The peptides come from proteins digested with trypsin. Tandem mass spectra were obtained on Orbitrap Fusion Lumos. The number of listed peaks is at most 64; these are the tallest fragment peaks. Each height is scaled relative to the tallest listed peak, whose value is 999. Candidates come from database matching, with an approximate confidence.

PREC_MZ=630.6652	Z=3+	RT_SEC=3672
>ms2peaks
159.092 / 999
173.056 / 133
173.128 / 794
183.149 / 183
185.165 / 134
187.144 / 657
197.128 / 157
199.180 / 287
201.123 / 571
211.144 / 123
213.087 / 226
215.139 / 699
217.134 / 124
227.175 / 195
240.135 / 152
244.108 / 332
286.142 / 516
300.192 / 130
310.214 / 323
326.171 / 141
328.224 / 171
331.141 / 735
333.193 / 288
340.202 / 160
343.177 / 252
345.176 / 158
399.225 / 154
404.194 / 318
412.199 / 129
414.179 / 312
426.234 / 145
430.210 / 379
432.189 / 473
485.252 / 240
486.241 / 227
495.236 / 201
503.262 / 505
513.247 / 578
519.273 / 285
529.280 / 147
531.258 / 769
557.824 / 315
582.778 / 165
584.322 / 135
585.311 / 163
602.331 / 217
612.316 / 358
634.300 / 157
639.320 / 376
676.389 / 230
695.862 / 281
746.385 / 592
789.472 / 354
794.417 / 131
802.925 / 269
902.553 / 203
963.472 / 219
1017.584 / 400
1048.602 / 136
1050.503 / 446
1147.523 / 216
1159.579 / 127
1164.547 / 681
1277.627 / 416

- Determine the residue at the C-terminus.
  Residue: lysine (K).

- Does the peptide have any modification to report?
  Negative.

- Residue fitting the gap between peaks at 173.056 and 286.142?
  A difference of 113.086 is observed; it matches leucine or isoleucine (L/I), residue mass 113.084.

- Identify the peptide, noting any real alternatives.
  GDILTLLNSSNKDWWK
Assignment confidence: secure, 99%

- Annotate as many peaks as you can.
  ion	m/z
y2	333.193
y3	519.273
y4	634.300
y7	963.472
y8	1050.503
y9	1164.547
y9++	582.778
y10	1277.627
y10++	639.320
y11++	695.862
y12++	746.385
y13++	802.925
b2	173.056
b3	286.142
b4	399.225
y6-NH3++	430.210
y9-NH3	1147.523
y13-NH3++	794.417
int. ILT-H2O	310.214
int. ILT	328.224
imm W	159.092

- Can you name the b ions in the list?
  b2, b3 and b4.

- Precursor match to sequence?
  The m/z should be 630.6634 in theory, so the error is +2.9 ppm.

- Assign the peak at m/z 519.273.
  The peak at m/z 519.273 comes from y3, that is, the last 3 residues (WWK), charge 1+.

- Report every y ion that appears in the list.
  y2, y3, y4, y7, y8, y9, y10, y11, y12 and y13.